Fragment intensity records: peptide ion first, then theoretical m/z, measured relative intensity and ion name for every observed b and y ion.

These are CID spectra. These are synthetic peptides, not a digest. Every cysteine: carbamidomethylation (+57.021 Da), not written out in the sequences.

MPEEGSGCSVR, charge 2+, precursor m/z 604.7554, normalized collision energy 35
175.119 -- 1 <y1>
229.101 -- 3 <b2>
274.187 -- 2 <y2>
289.639 -- 1 <y5^2+>
333.155 -- 1 <y6^2+>
358.143 -- 10 <b3>
361.219 -- 6 <y3>
361.666 -- 6 <y7^2+>
426.187 -- 1 <y8^2+>
487.186 -- 10 <b4>
490.709 -- 2 <y9^2+>
521.250 -- 6 <y4>
539.235 -- 100 <y10^2+>
544.207 -- 4 <b5>
578.271 -- 16 <y5>
631.239 -- 2 <b6>
665.304 -- 9 <y6>
688.261 -- 1 <b7>
722.325 -- 36 <y7>
848.291 -- 1 <b8>
851.368 -- 26 <y8>
935.323 -- 1 <b9>
980.410 -- 20 <y9>
1034.392 -- 2 <b10>
1077.463 -- 13 <y10>

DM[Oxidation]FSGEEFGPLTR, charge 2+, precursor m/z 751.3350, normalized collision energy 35
263.070 -- 15 <b2>
276.167 -- 8 <y2>
389.251 -- 2 <y3>
410.138 -- 15 <b3>
410.222 -- 15 <y7^2+>
486.303 -- 50 <y4>
497.170 -- 13 <b4>
503.254 -- 1 <y9^2+>
543.325 -- 100 <y5>
554.192 -- 4 <b5>
620.304 -- 12 <y11^2+>
683.234 -- 19 <b6>
690.393 -- 64 <y6>
693.822 -- 4 <y12^2+>
812.277 -- 27 <b7>
819.436 -- 46 <y7>
948.479 -- 14 <y8>
959.345 -- 44 <b8>
1005.500 -- 46 <y9>
1016.367 -- 26 <b9>
1092.532 -- 42 <y10>
1113.419 -- 1 <b10>
1226.503 -- 8 <b11>
1239.600 -- 39 <y11>
1327.551 -- 7 <b12>

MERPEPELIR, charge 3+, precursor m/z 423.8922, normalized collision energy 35
175.119 -- 3 <y1>
201.147 -- 2 <y3^2+>
209.099 -- 1 <b3^2+>
257.626 -- 1 <b4^2+>
261.090 -- 8 <b2>
265.668 -- 1 <y4^2+>
288.203 -- 12 <y2>
314.195 -- 66 <y5^2+>
322.147 -- 25 <b5^2+>
370.673 -- 13 <b6^2+>
401.287 -- 29 <y3>
417.191 -- 9 <b3>
427.243 -- 1 <y7^2+>
435.195 -- 9 <b7^2+>
491.737 -- 4 <b8^2+>
505.293 -- 37 <y8^2+>
514.244 -- 1 <b4>
530.330 -- 13 <y4>
569.814 -- 100 <y9^2+>
627.382 -- 23 <y5>
643.287 -- 33 <b5>
740.340 -- 1 <b6>
756.425 -- 1 <y6>
853.478 -- 1 <y7>
869.382 -- 2 <b7>
982.466 -- 1 <b8>

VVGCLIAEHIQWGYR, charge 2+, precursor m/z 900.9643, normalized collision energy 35
256.166 -- 1 <b3>
338.182 -- 3 <y2>
395.204 -- 14 <y3>
416.196 -- 4 <b4>
480.246 -- 4 <y7^2+>
490.255 -- 1 <b9^2+>
529.280 -- 13 <b5>
546.797 -- 1 <b10^2+>
580.286 -- 2 <y9^2+>
581.283 -- 28 <y4>
610.826 -- 1 <b11^2+>
636.828 -- 8 <y10^2+>
642.364 -- 8 <b6>
693.370 -- 4 <y11^2+>
709.342 -- 40 <y5>
713.401 -- 5 <b7>
732.377 -- 3 <b13^2+>
773.385 -- 7 <y12^2+>
801.896 -- 62 <y13^2+>
813.909 -- 2 <b14^2+>
822.426 -- 39 <y6>
842.444 -- 10 <b8>
851.430 -- 10 <y14^2+>
959.485 -- 68 <y7>
979.503 -- 27 <b9>
1088.527 -- 40 <y8>
1092.587 -- 34 <b10>
1159.564 -- 100 <y9>
1220.646 -- 17 <b11>
1272.648 -- 39 <y10>
1385.732 -- 10 <y11>
1406.725 -- 11 <b12>
1463.746 -- 3 <b13>
1602.785 -- 6 <y13>
1626.810 -- 5 <b14>

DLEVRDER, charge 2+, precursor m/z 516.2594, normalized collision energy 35
175.119 -- 13 <y1>
229.118 -- 2 <b2>
288.148 -- 1 <y4^2+>
304.162 -- 100 <y2>
307.169 -- 1 <b5^2+>
337.683 -- 19 <y5^2+>
358.161 -- 1 <b3>
364.682 -- 1 <b6^2+>
402.204 -- 2 <y6^2+>
419.188 -- 2 <y3>
429.204 -- 1 <b7^2+>
457.229 -- 1 <b4>
458.746 -- 53 <y7^2+>
575.290 -- 1 <y4>
613.330 -- 15 <b5>
674.358 -- 1 <y5>
728.357 -- 92 <b6>
803.401 -- 1 <y6>
857.400 -- 8 <b7>
916.485 -- 1 <y7>

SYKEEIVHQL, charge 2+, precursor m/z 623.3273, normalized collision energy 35
251.103 -- 6 <b2>
260.160 -- 16 <y2>
305.190 -- 1 <y5^2+>
319.145 -- 1 <b5^2+>
379.198 -- 11 <b3>
397.219 -- 57 <y3>
434.232 -- 1 <y7^2+>
493.751 -- 14 <b8^2+>
496.288 -- 39 <y4>
498.280 -- 82 <y8^2+>
508.240 -- 28 <b4>
557.780 -- 100 <b9^2+>
579.811 -- 9 <y9^2+>
609.372 -- 34 <y5>
637.283 -- 17 <b5>
738.414 -- 38 <y6>
750.367 -- 25 <b6>
849.435 -- 51 <b7>
867.457 -- 64 <y7>
986.494 -- 61 <b8>
995.552 -- 17 <y8>

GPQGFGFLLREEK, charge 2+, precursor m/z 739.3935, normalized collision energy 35
276.155 -- 12 <y2>
283.140 -- 7 <b3>
340.162 -- 6 <b4>
394.237 -- 1 <y6^2+>
405.198 -- 5 <y3>
467.771 -- 2 <y7^2+>
487.230 -- 11 <b5>
496.282 -- 2 <y8^2+>
537.298 -- 3 <b10^2+>
544.251 -- 10 <b6>
561.299 -- 44 <y4>
569.816 -- 4 <y9^2+>
598.327 -- 17 <y10^2+>
601.819 -- 5 <b11^2+>
662.356 -- 19 <y11^2+>
666.341 -- 18 <b12^2+>
674.383 -- 50 <y5>
691.320 -- 8 <b7>
710.883 -- 42 <y12^2+>
787.467 -- 45 <y6>
804.404 -- 9 <b8>
917.488 -- 14 <b9>
934.536 -- 24 <y7>
991.557 -- 100 <y8>
1073.589 -- 19 <b10>
1138.625 -- 24 <y9>
1195.647 -- 67 <y10>
1202.632 -- 49 <b11>
1323.706 -- 10 <y11>
1331.674 -- 29 <b12>

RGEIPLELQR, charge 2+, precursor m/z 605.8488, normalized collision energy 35
175.119 -- 8 <y1>
214.130 -- 3 <b2>
277.158 -- 3 <b5^2+>
303.178 -- 3 <y2>
343.172 -- 32 <b3>
378.224 -- 2 <y6^2+>
398.222 -- 3 <b7^2+>
416.262 -- 63 <y3>
454.764 -- 3 <b8^2+>
456.257 -- 30 <b4>
499.287 -- 1 <y8^2+>
545.304 -- 4 <y4>
553.309 -- 3 <b5>
658.388 -- 5 <y5>
666.393 -- 19 <b6>
755.441 -- 40 <y6>
795.436 -- 100 <b7>
868.525 -- 42 <y7>
908.520 -- 28 <b8>
997.568 -- 6 <y8>
1036.579 -- 45 <b9>
1054.589 -- 34 <y9>

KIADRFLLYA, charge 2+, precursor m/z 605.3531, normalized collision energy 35
242.186 -- 2 <b2>
253.118 -- 15 <y2>
313.223 -- 1 <b3>
366.202 -- 4 <y3>
366.214 -- 4 <b6^2+>
391.732 -- 1 <y6^2+>
422.756 -- 4 <b7^2+>
428.250 -- 6 <b4>
449.245 -- 1 <y7^2+>
479.286 -- 44 <y4>
479.298 -- 44 <b8^2+>
541.306 -- 1 <y9^2+>
560.829 -- 100 <b9^2+>
584.352 -- 2 <b5>
626.355 -- 1 <y5>
731.420 -- 3 <b6>
782.456 -- 10 <y6>
844.504 -- 17 <b7>
897.483 -- 4 <y7>
957.588 -- 28 <b8>
968.520 -- 30 <y8>
1081.604 -- 21 <y9>
1120.651 -- 1 <b9>

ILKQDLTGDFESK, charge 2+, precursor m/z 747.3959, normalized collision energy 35
227.175 -- 1 <b2>
234.145 -- 6 <y2>
355.270 -- 3 <b3>
356.224 -- 1 <b6^2+>
363.187 -- 2 <y3>
483.329 -- 13 <b4>
506.235 -- 1 <y9^2+>
510.256 -- 21 <y4>
566.306 -- 1 <b10^2+>
570.264 -- 1 <y10^2+>
598.356 -- 12 <b5>
625.283 -- 11 <y5>
630.827 -- 1 <b11^2+>
634.312 -- 100 <y11^2+>
674.343 -- 1 <b12^2+>
682.304 -- 24 <y6>
690.854 -- 25 <y12^2+>
711.440 -- 10 <b6>
783.352 -- 25 <y7>
812.488 -- 8 <b7>
869.509 -- 2 <b8>
896.436 -- 23 <y8>
984.536 -- 19 <b9>
1011.463 -- 34 <y9>
1131.604 -- 3 <b10>
1139.521 -- 37 <y10>
1260.647 -- 16 <b11>
1267.616 -- 11 <y11>
1347.679 -- 3 <b12>
1380.701 -- 1 <y12>

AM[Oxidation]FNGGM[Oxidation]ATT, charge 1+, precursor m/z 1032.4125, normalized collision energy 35
366.148 -- 2 <b3>
439.186 -- 2 <y4>
480.191 -- 7 <b4>
496.207 -- 3 <y5>
537.213 -- 5 <b5>
553.229 -- 11 <y6>
594.234 -- 9 <b6>
667.272 -- 25 <y7>
741.269 -- 26 <b7>
812.307 -- 43 <b8>
814.340 -- 84 <y8>
913.354 -- 100 <b9>
961.375 -- 4 <y9>

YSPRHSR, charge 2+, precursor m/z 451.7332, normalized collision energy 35
175.119 -- 51 <y1>
251.103 -- 25 <b2>
262.151 -- 18 <y2>
278.159 -- 4 <y4^2+>
321.161 -- 5 <b5^2+>
326.686 -- 100 <y5^2+>
348.155 -- 3 <b3>
364.677 -- 6 <b6^2+>
370.202 -- 26 <y6^2+>
399.210 -- 62 <y3>
504.257 -- 28 <b4>
555.311 -- 6 <y4>
641.315 -- 21 <b5>
652.364 -- 12 <y5>
728.347 -- 57 <b6>
739.396 -- 2 <y6>